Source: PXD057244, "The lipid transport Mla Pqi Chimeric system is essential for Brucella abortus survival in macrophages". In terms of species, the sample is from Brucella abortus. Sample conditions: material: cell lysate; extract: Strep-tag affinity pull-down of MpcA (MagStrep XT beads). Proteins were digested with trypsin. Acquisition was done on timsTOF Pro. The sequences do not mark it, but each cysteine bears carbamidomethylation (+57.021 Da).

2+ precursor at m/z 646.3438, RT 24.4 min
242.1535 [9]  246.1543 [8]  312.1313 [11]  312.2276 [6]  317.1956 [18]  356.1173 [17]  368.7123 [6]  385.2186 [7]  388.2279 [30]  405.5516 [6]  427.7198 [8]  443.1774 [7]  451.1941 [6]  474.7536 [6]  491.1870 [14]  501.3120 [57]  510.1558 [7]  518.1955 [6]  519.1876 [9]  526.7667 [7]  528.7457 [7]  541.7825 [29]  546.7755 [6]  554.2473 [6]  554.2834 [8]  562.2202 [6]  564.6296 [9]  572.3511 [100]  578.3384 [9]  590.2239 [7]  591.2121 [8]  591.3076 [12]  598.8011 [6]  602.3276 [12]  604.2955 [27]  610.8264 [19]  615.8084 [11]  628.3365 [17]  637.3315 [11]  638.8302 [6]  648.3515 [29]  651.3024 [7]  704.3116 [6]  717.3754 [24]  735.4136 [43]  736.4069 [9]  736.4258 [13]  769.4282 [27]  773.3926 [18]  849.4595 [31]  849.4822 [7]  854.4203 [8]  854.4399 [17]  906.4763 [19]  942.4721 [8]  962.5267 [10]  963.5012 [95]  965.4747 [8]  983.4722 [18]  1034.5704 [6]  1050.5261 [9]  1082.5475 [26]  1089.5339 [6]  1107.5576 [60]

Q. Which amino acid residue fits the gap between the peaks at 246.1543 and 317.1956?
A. The observed gap, 71.0413, agrees with the residue mass of alanine (A), 71.0371.

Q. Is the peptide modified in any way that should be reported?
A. No, there is none to report.

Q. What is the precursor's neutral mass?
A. The neutral mass is 1290.673 Da, from (m/z − 1.00728) × 2.

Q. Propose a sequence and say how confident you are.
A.
#1 AIGSGGNYALAAAR (very strong, 99%)

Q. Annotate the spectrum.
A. 572.3511 y6, 963.5012 y10, 1107.5576 y12, 501.3120 y5, 735.4136 y7, 849.4595 y8, 388.2279 y4, 610.8264 y13^2+, 906.4763 y9, 317.1956 y3, 637.3315 p-H2O^2+, 242.1535 b3, 1050.5261 y11, 246.1543 y2, 554.2834 y12^2+, 1089.5339 y12-H2O

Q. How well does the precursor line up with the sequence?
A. Since the calculated m/z is 646.3413, the error works out to +3.9 ppm.